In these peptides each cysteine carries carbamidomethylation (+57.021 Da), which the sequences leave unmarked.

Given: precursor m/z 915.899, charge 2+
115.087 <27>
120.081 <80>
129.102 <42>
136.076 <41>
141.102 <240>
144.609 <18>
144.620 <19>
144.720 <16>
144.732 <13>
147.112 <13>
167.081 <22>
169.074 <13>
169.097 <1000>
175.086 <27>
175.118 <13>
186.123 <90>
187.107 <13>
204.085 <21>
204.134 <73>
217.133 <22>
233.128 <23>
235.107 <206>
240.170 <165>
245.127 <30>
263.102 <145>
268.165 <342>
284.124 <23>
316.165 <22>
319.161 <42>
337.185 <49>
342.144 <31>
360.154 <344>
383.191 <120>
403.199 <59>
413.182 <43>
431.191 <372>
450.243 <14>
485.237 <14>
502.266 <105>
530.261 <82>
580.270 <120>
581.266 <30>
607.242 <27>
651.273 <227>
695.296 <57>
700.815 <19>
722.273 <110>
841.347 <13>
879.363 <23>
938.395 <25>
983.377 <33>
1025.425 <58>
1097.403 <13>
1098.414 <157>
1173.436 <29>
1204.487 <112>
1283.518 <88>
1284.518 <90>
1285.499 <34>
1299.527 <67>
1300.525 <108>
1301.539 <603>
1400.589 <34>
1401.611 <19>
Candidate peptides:
1. DFPAVP[+15.9949]YSGWDFNDGK (prob. 0.30)
2. DFPAVPYSGW[+15.9949]DFNDGK (prob. 0.20)
Too few site-determining ions to place the modification firmly.
Peak labels, taking the likeliest candidate:
immonium F 120.08
y1-H2O 129.10
immonium Y 136.08
PA-CO internal 141.10
y1 147.11
PA internal 169.10
y2-H2O 186.12
y2-NH3 187.11
y2 204.13
FP-CO internal 217.13
a2 235.11
FP internal 245.13
b2 263.10
PAV internal 268.17
FPA internal 316.17
y3 319.16
b3-H2O 342.14
b3 360.15
a4 403.20
b4-H2O 413.18
b4 431.19
a5 502.27
b5 530.26
y5 580.27
y11++ 651.27
y6 695.30
P[+15.9949]YSGWD internal 722.27
y8 938.40
y9 1025.43
y11-H2O 1283.52
y11-NH3 1284.52
y11 1301.54

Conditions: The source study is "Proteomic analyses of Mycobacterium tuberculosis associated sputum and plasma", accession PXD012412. Organisms in this study: Mycobacterium tuberculosis and Homo sapiens. Sample details: extract: FASP tryptic digest. Proteins were subjected to digestion with trypsin. Instrument: Q Exactive (fragmentation by HCD).